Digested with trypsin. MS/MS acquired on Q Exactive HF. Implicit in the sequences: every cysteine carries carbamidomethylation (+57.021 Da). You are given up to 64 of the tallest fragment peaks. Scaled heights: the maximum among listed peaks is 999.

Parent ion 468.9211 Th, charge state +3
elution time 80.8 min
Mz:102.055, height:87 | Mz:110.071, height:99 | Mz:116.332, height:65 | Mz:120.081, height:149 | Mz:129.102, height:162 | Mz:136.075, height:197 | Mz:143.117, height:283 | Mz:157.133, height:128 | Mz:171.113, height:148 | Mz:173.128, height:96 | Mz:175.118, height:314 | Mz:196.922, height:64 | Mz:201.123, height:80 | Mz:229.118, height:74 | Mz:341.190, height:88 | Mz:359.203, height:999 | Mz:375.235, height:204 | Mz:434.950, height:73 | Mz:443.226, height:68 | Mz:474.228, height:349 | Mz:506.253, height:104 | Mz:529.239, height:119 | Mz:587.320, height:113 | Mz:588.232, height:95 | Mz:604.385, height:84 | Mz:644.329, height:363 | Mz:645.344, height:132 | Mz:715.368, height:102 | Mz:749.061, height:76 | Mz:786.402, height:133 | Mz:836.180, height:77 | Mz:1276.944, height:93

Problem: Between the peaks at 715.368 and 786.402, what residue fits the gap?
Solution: The gap comes to 71.034. The residue that fits is alanine (A), residue mass 71.037.

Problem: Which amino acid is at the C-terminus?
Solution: R = arginine.

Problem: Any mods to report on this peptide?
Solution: No, none.

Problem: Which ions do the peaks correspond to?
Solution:
Imm-Y 136.08
AV-CO internal 143.12
a2 157.13
AV internal 171.11
y1 175.12
ID-CO internal 201.12
ID internal 229.12
y3-H2O 341.19
y3 359.20
y4 474.23
y5 587.32
y6 644.33
y7 715.37
y8 786.40

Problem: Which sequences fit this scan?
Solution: LAVYTAAAGIDPSR
Probability: 99%

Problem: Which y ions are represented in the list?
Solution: y1, y3, y4, y5, y6, y7 and y8.